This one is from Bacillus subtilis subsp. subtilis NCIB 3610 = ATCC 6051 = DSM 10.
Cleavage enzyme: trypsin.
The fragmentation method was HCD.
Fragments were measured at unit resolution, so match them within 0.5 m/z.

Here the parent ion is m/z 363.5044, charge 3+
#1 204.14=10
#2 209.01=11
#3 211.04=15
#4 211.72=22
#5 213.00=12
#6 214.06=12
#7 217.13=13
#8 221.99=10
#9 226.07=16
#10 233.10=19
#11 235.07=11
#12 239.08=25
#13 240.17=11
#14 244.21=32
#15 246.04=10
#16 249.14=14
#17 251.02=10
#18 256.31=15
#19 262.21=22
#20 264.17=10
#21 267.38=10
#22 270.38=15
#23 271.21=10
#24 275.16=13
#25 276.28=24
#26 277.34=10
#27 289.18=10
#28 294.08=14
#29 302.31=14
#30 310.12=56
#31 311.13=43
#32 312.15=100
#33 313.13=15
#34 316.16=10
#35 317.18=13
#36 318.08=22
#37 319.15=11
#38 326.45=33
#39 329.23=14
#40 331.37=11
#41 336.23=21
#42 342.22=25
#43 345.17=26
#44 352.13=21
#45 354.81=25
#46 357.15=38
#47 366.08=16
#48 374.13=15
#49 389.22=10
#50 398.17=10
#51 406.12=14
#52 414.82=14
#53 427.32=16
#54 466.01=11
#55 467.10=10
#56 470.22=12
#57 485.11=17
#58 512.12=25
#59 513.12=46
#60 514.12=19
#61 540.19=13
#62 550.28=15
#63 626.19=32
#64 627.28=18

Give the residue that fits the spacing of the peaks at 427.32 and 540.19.
A difference of 112.87 is observed; it matches leucine or isoleucine (L/I), residue mass 113.08.

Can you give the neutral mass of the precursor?
1087.491 Da, from (m/z − 1.00728) × 3.

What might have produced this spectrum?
{"M[Oxidation]LC[Carbamidomethyl]QLDHR": "fairly high"}

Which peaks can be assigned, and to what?
312.15 -> y2; 427.32 -> y3; 540.19 -> y4; 414.82 -> y6^2; 275.16 -> b4^2; 389.22 -> b6^2; 233.10 -> a2

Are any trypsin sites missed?
No site was missed.

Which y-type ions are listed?
y2, y3, y4 and y6.